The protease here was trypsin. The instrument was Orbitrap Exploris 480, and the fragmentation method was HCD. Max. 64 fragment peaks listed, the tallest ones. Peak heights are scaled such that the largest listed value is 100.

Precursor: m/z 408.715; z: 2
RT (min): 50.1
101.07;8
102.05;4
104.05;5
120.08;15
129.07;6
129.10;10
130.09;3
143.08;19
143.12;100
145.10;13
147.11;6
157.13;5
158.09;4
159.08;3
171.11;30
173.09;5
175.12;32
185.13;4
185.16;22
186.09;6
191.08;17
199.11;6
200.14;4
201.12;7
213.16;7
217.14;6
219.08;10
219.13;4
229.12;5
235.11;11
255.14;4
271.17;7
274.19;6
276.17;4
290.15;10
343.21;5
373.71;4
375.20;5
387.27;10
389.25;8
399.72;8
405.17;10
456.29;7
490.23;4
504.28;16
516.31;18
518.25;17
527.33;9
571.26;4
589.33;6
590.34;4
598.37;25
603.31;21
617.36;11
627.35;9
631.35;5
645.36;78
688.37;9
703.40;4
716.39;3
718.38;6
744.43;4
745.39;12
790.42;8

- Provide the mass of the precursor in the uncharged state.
  In daltons, 815.415, from (m/z − 1.00728) × 2.

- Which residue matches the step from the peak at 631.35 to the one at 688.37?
  Subtraction gives 57.02, which matches the residue mass of glycine (G) (57.02).

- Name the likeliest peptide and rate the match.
  AGGLLDDR
Confidence in the match: 0.99

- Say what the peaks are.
  101.07 = a2, 129.07 = b2, 158.09 = a3, 175.12 = y1, 186.09 = b3, 290.15 = y2, 405.17 = y3, 518.25 = y4, 631.35 = y5, 688.37 = y6, 745.39 = y7

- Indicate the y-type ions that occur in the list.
  y1, y2, y3, y4, y5, y6 and y7.

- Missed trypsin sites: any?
  No, none.